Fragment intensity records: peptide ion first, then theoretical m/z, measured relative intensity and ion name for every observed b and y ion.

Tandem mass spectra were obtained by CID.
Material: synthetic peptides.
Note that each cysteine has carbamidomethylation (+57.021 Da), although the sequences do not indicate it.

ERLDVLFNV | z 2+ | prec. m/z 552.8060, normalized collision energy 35
#1 [987.5258, 13%] b8+
#2 [975.5622, 1%] y8+
#3 [873.4828, 57%] b7+
#4 [819.4611, 2%] y7+
#5 [726.4145, 45%] b6+
#6 [706.3770, 2%] y6+
#7 [613.3304, 25%] b5+
#8 [591.3501, 1%] y5+
#9 [514.2620, 7%] b4+
#10 [494.2665, 100%] b8++
#11 [492.2816, 22%] y4+
#12 [488.2847, 4%] y8++
#13 [437.2451, 11%] b7++
#14 [399.2350, 1%] b3+
#15 [379.1976, 24%] y3+
#16 [307.1689, 1%] b5++
#17 [286.1510, 2%] b2+
#18 [232.1292, 26%] y2+

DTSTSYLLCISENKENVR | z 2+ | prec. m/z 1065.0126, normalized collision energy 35
#1 [1954.9062, 4%] b17+
#2 [1912.9434, 1%] y16+
#3 [1855.8379, 2%] b16+
#4 [1825.9113, 1%] y15+
#5 [1741.7949, 4%] b15+
#6 [1724.8636, 6%] y14+
#7 [1637.8315, 8%] y13+
#8 [1612.7523, 1%] b14+
#9 [1484.6573, 1%] b13+
#10 [1474.7682, 28%] y12+
#11 [1370.6144, 1%] b12+
#12 [1361.6842, 66%] y11+
#13 [1248.6001, 100%] y10+
#14 [1241.5718, 1%] b11+
#15 [1154.5398, 3%] b10+
#16 [1088.5695, 40%] y9+
#17 [1041.4557, 5%] b9+
#18 [1007.4991, 58%] y17++
#19 [977.9568, 5%] b17++
#20 [975.4854, 89%] y8+
#21 [956.9753, 18%] y16++
#22 [928.4225, 1%] b16++
#23 [913.4593, 9%] y15++
#24 [888.4534, 17%] y7+
#25 [881.4251, 6%] b8+
#26 [871.4011, 2%] b15++
#27 [862.9354, 18%] y14++
#28 [819.4194, 12%] y13++
#29 [806.8798, 1%] b14++
#30 [768.3410, 6%] b7+
#31 [759.4108, 26%] y6+
#32 [737.8878, 8%] y12++
#33 [681.3457, 5%] y11++
#34 [655.2570, 3%] b6+
#35 [645.3679, 7%] y5+
#36 [624.8037, 3%] y10++
#37 [517.2729, 10%] y4+
#38 [492.1936, 1%] b5+
#39 [405.1616, 1%] b4+
#40 [388.2303, 6%] y3+
#41 [304.1139, 1%] b3+

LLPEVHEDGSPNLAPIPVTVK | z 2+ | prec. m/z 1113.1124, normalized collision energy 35
#1 [1999.0494, 2%] y19+
#2 [1878.9960, 7%] b18+
#3 [1772.9541, 1%] y17+
#4 [1682.8748, 38%] b16+
#5 [1673.8857, 26%] y16+
#6 [1569.7908, 3%] b15+
#7 [1536.8268, 23%] y15+
#8 [1472.7380, 45%] b14+
#9 [1407.7842, 34%] y14+
#10 [1401.7009, 21%] b13+
#11 [1292.7573, 25%] y13+
#12 [1288.6168, 5%] b12+
#13 [1235.7358, 9%] y12+
#14 [1174.5739, 1%] b11+
#15 [1148.7037, 30%] y11+
#16 [1077.5211, 44%] b10+
#17 [1051.6510, 6%] y10+
#18 [1040.0597, 7%] b20++
#19 [1000.0284, 100%] y19++
#20 [990.5255, 5%] b19++
#21 [990.4891, 5%] b9+
#22 [951.5020, 5%] y18++
#23 [940.0016, 4%] b18++
#24 [937.6081, 5%] y9+
#25 [933.4677, 15%] b8+
#26 [890.4674, 3%] b17++
#27 [886.9807, 14%] y17++
#28 [841.9410, 1%] b16++
#29 [837.4465, 10%] y16++
#30 [824.5240, 19%] y8+
#31 [818.4407, 17%] b7+
#32 [753.4869, 32%] y7+
#33 [736.8726, 2%] b14++
#34 [701.3541, 1%] b13++
#35 [689.3981, 11%] b6+
#36 [656.4341, 2%] y6+
#37 [646.8823, 1%] y13++
#38 [552.3392, 6%] b5+
#39 [543.3501, 31%] y5+
#40 [539.2642, 1%] b10++
#41 [453.2708, 1%] b4+
#42 [446.2973, 2%] y4+
#43 [347.2289, 4%] y3+
#44 [324.2282, 1%] b3+

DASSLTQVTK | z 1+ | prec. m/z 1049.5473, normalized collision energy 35
#1 [934.5204, 100%] y9+
#2 [903.4418, 18%] b9+
#3 [863.4833, 24%] y8+
#4 [802.3941, 44%] b8+
#5 [776.4512, 21%] y7+
#6 [703.3257, 22%] b7+
#7 [689.4192, 16%] y6+
#8 [576.3351, 44%] y5+
#9 [575.2672, 16%] b6+
#10 [475.2875, 16%] y4+
#11 [474.2195, 11%] b5+
#12 [361.1354, 1%] b4+
#13 [347.2289, 8%] y3+

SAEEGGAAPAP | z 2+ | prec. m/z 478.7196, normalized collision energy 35
#1 [841.3687, 100%] b10+
#2 [798.3629, 2%] y9+
#3 [770.3315, 4%] b9+
#4 [673.2787, 36%] b8+
#5 [669.3203, 9%] y8+
#6 [602.2416, 96%] b7+
#7 [540.2776, 14%] y7+
#8 [531.2045, 4%] b6+
#9 [483.2562, 1%] y6+
#10 [426.2347, 2%] y5+
#11 [417.1616, 16%] b4+
#12 [355.1976, 83%] y4+
#13 [288.1190, 3%] b3+
#14 [284.1605, 33%] y3+
#15 [187.1077, 3%] y2+
#16 [159.0764, 1%] b2+

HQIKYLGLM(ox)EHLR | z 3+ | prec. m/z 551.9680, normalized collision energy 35
#1 [1275.6877, 1%] y10+
#2 [1229.6348, 1%] b10+
#3 [1147.5929, 8%] y9+
#4 [1100.5922, 1%] b9+
#5 [984.5295, 8%] y8+
#6 [953.5567, 4%] b8+
#7 [871.4454, 31%] y7+
#8 [840.4727, 5%] b7+
#9 [814.4240, 10%] y6+
#10 [783.4512, 9%] b6+
#11 [758.9189, 65%] y12++
#12 [740.3925, 23%] b12++
#13 [701.3399, 34%] y5+
#14 [694.8896, 100%] y11++
#15 [683.8505, 12%] b11++
#16 [670.3671, 11%] b5+
#17 [638.3475, 33%] y10++
#18 [615.3210, 13%] b10++
#19 [574.3000, 10%] y9++
#20 [554.3045, 1%] y4+
#21 [507.3038, 17%] b4+
#22 [492.7684, 14%] y8++
#23 [477.2820, 23%] b8++
#24 [436.2263, 20%] y7++
#25 [425.2619, 27%] y3+
#26 [420.7400, 6%] b7++
#27 [407.7156, 13%] y6++
#28 [392.2292, 15%] b6++
#29 [379.2088, 11%] b3+
#30 [351.1736, 7%] y5++
#31 [335.6872, 4%] b5++
#32 [288.2030, 13%] y2+
#33 [266.1248, 20%] b2+
#34 [254.1555, 2%] b4++
#35 [213.1346, 6%] y3++
#36 [190.1080, 1%] b3++
#37 [175.1190, 9%] y1+

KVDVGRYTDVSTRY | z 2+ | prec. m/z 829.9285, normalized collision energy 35
#1 [1530.7546, 1%] y13+
#2 [1477.7758, 1%] b13+
#3 [1431.6863, 1%] y12+
#4 [1321.6747, 1%] b12+
#5 [1316.6593, 1%] y11+
#6 [1220.6270, 1%] b11+
#7 [1217.5909, 1%] y10+
#8 [1160.5695, 1%] y9+
#9 [1133.5950, 3%] b10+
#10 [1034.5265, 67%] b9+
#11 [1004.4683, 6%] y8+
#12 [919.4996, 1%] b8+
#13 [841.4050, 2%] y7+
#14 [818.4519, 2%] b7+
#15 [740.3574, 7%] y6+
#16 [739.3915, 27%] b13++
#17 [716.3468, 7%] y12++
#18 [661.3409, 1%] b12++
#19 [658.8333, 100%] y11++
#20 [655.3886, 3%] b6+
#21 [625.3304, 71%] y5+
#22 [610.8171, 1%] b11++
#23 [609.2991, 3%] y10++
#24 [580.7884, 1%] y9++
#25 [567.3011, 1%] b10++
#26 [526.2620, 3%] y4+
#27 [517.7669, 1%] b9++
#28 [499.2875, 1%] b5+
#29 [460.2534, 1%] b8++
#30 [442.2660, 1%] b4+
#31 [439.2299, 1%] y3+
#32 [421.2061, 1%] y7++
#33 [343.1976, 2%] b3+
#34 [338.1823, 1%] y2+

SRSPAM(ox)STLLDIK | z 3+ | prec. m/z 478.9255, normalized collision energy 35
#1 [1175.5725, 1%] b11+
#2 [1007.5442, 1%] y9+
#3 [947.4615, 1%] b9+
#4 [936.5070, 2%] y8+
#5 [834.3774, 4%] b8+
#6 [789.4716, 57%] y7+
#7 [733.3298, 3%] b7+
#8 [702.4396, 17%] y6+
#9 [646.2977, 13%] b6+
#10 [644.8319, 15%] b12++
#11 [601.3920, 89%] y5+
#12 [596.3181, 9%] y11++
#13 [588.2899, 51%] b11++
#14 [530.7764, 38%] b10++
#15 [504.2757, 2%] y9++
#16 [499.2623, 34%] b5+
#17 [488.3079, 66%] y4+
#18 [474.2344, 1%] b9++
#19 [468.7572, 40%] y8++
#20 [428.2252, 2%] b4+
#21 [417.6924, 89%] b8++
#22 [395.2395, 23%] y7++
#23 [375.2238, 16%] y3+
#24 [367.1685, 15%] b7++
#25 [351.7234, 10%] y6++
#26 [331.1725, 3%] b3+
#27 [323.6525, 100%] b6++
#28 [301.1996, 8%] y5++
#29 [260.1969, 90%] y2+
#30 [250.1348, 6%] b5++
#31 [244.1404, 4%] b2+
#32 [214.6162, 4%] b4++
#33 [188.1155, 1%] y3++
#34 [166.0899, 1%] b3++
#35 [147.1128, 4%] y1+

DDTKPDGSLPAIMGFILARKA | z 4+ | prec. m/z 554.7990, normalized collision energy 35
#1 [1097.5110, 1%] b11+
#2 [1026.4739, 1%] b10+
#3 [1006.5866, 1%] y9+
#4 [993.5639, 1%] y19++
#5 [929.4211, 14%] b9+
#6 [886.4504, 1%] b17++
#7 [878.9926, 3%] y17++
#8 [875.5461, 1%] y8+
#9 [830.4662, 1%] y16++
#10 [818.5247, 2%] y7+
#11 [816.3370, 14%] b8+
#12 [773.3663, 1%] b15++
#13 [772.9527, 1%] y15++
#14 [744.4420, 1%] y14++
#15 [729.3050, 1%] b7+
#16 [709.7137, 2%] b20+++
#17 [701.0540, 6%] y20+++
#18 [700.9260, 6%] y13++
#19 [672.2835, 2%] b6+
#20 [671.4563, 2%] y6+
#21 [671.3214, 2%] b13++
#22 [644.3839, 100%] y12++
#23 [629.0291, 5%] y18+++
#24 [605.8011, 1%] b12++
#25 [595.8575, 7%] y11++
#26 [586.3308, 2%] y17+++
#27 [560.3390, 3%] y10++
#28 [558.3722, 1%] y5+
#29 [557.2566, 1%] b5+
#30 [549.2591, 1%] b11++
#31 [515.6376, 2%] y15+++
#32 [513.7405, 2%] b10++
#33 [503.7970, 3%] y9++
#34 [496.6304, 3%] y14+++
#35 [467.6197, 4%] y13+++
#36 [465.2142, 9%] b9++
#37 [460.2038, 1%] b4+
#38 [445.2881, 1%] y4+
#39 [438.2767, 3%] y8++
#40 [409.7660, 1%] y7++
#41 [408.6721, 1%] b8++
#42 [397.5741, 1%] y11+++
#43 [374.2510, 1%] y3+
#44 [365.1561, 1%] b7++
#45 [336.6454, 1%] b6++
#46 [332.1089, 1%] b3+
#47 [292.5202, 1%] y8+++
#48 [279.6897, 1%] y5++
#49 [273.5131, 1%] y7+++
#50 [231.0612, 4%] b2+
#51 [224.4903, 1%] y6+++
#52 [223.1477, 1%] y4++
#53 [218.1499, 1%] y2+